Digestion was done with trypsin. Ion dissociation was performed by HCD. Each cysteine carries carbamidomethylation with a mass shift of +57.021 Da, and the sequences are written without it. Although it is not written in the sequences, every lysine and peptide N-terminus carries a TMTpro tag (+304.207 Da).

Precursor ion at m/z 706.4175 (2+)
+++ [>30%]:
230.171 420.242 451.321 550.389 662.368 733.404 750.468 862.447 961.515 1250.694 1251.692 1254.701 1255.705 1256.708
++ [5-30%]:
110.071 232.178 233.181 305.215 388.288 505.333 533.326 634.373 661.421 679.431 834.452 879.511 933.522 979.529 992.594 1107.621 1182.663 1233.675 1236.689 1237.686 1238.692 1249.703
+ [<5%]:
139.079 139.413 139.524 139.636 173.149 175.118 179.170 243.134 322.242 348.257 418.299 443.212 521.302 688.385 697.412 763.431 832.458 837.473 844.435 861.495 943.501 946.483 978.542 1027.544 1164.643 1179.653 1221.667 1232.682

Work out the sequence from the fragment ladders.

The neutral mass of the precursor (m/z 706.4175, 2+) is 1410.820 Da.

The y series goes from the C-terminus, and its starting value is water plus a proton (19.018):
y1 451.321: +432.303 = K(+304.21)
y2 550.389: +99.068 = V
y3 679.431: +129.042 = E
y4 750.468: +71.037 = A
y5 879.511: +129.043 = E
y6 992.594: +113.083 = L/I
Remaining mass between the last y ion and MH+: 419.23 = D with the terminal +304.21

b series, read from the N-terminus, starting from a proton (1.007):
b1 420.242: +419.235 = D with the terminal +304.21
b2 533.326: +113.084 = L/I
b3 662.368: +129.042 = E
b4 733.404: +71.036 = A
b5 862.447: +129.043 = E
b6 961.515: +99.068 = V
Last b ion to whole peptide (MH+, less water): 432.30 = K(+304.21)

Calculated mass 1410.822 Da; matched peptide DLEAEVK. Note that the steps do not separate L from I.

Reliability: 0.99
Labelled peaks: {"862.447": "b5", "451.321": "y1", "662.368": "b3", "420.242": "b1", "961.515": "b6", "733.404": "b4", "550.389": "y2", "750.468": "y4", "992.594": "y6", "679.431": "y3", "533.326": "b2", "305.215": "intact tag", "834.452": "a5", "879.511": "y5", "634.373": "a3", "933.522": "a6", "505.333": "a2", "661.421": "y3-H2O", "697.412": "p-H2O++", "861.495": "y5-H2O", "443.212": "LEAE internal", "844.435": "b5-H2O", "943.501": "b6-H2O", "243.134": "LE internal"}